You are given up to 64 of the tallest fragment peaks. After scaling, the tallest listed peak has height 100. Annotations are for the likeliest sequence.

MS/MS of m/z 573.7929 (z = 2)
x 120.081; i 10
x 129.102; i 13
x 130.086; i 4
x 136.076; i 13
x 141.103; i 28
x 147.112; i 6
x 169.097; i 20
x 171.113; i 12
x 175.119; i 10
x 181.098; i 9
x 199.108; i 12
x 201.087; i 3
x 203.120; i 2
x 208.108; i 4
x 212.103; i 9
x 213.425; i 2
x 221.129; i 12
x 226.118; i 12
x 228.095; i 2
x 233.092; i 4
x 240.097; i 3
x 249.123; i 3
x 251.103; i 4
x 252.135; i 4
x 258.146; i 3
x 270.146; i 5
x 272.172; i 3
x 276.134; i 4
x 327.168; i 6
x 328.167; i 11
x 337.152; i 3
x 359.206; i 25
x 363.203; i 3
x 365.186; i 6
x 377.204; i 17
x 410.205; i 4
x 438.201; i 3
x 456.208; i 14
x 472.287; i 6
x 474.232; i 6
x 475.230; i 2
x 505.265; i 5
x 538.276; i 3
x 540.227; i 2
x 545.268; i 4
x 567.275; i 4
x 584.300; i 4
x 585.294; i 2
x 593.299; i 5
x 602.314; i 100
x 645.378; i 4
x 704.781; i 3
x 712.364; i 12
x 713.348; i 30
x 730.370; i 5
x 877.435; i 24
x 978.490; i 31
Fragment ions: imm(F) = 120.081 | y(1)-H2O = 129.102 | y(1)-NH3 = 130.086 | a(2) = 141.103 | y(1) = 147.112 | b(2) = 169.097 | internal-PT-CO = 171.113 | internal-PT-H2O = 181.098 | internal-PT = 199.108 | internal-TF-CO = 221.129 | internal-QP = 226.118 | internal-TF = 249.123 | b(3)-H2O = 252.135 | y(2)-H2O = 258.146 | b(3) = 270.146 | internal-FQ = 276.134 | internal-PQT = 327.168 | y(3) = 377.204 | internal-PQTE = 456.208 | internal-PTFQ = 474.232 | y(4) = 505.265 | y(9)++ = 538.276 | b(5) = 545.268 | y(5)-H2O = 584.300 | y(5)-NH3 = 585.294 | y(5) = 602.314 | y(6)-H2O = 712.364 | y(6)-NH3 = 713.348 | y(6) = 730.370 | y(7) = 877.435 | y(8) = 978.490
Sequence: APTFQPQTEK, 0.99
Modifications: none
Monoisotopic mass: 1145.5717 Da
Mass error: -0.4 ppm
Bond coverage: 8 of 9
Taxon: Homo sapiens
Order not shown by the fragments: T8-E9

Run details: The sample derives from Homo sapiens. Fragmentation mode: HCD.